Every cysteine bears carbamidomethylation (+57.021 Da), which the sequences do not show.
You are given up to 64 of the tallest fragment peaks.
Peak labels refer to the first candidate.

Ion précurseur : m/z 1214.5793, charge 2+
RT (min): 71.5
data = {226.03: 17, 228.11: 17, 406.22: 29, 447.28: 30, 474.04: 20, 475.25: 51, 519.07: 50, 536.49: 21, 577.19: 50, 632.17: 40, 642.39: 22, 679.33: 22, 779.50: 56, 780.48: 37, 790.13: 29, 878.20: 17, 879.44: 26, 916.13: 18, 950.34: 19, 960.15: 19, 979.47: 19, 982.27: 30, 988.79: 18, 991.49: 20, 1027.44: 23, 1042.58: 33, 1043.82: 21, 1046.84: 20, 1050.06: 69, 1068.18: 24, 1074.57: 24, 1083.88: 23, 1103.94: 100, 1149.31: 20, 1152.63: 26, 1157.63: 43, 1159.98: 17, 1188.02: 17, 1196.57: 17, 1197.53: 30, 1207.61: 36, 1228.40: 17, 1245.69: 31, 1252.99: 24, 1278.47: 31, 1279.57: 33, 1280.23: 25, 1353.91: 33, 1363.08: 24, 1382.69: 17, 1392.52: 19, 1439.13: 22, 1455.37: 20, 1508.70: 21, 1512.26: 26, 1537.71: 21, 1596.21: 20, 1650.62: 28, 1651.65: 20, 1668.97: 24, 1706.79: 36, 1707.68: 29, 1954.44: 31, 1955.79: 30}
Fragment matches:
ion	m/z
y4	406.22
a4	447.28
b4	475.25
y5	519.07
y6	632.17
y7	779.50
b10	950.34
y9	991.49
y21²⁺	1027.44
y22²⁺	1083.88
y11	1207.61
y12	1278.47
y18	1706.79
y18 iso1	1707.68
Proposed peptide: TCNVCSGGGGSLATDLVFLIDGSK (firm, 99%)
Modifications: only the fixed ones
Elemental formula: C101H166N28O37S2
Error: +1.2 ppm
Species: Sus scrofa
Neutral mass: 2427.144 Da
Residues whose order the peaks leave open: T1-C2, C5-S6, S11-L12, T14-D15, L16-V17, D21-K24

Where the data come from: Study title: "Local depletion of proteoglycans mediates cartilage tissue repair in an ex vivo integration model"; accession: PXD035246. The sample was obtained from Sus scrofa domesticus. Recorded for this sample: material: articular cartilage explant; medium: SILAC DMEM with 10% dialyzed FBS, heavy arginine and lysine. The proteins were cleaved with trypsin. Instrument = Orbitrap Fusion Lumos; fragmentation = HCD. The fragment scans are low resolution (about ±0.5 m/z).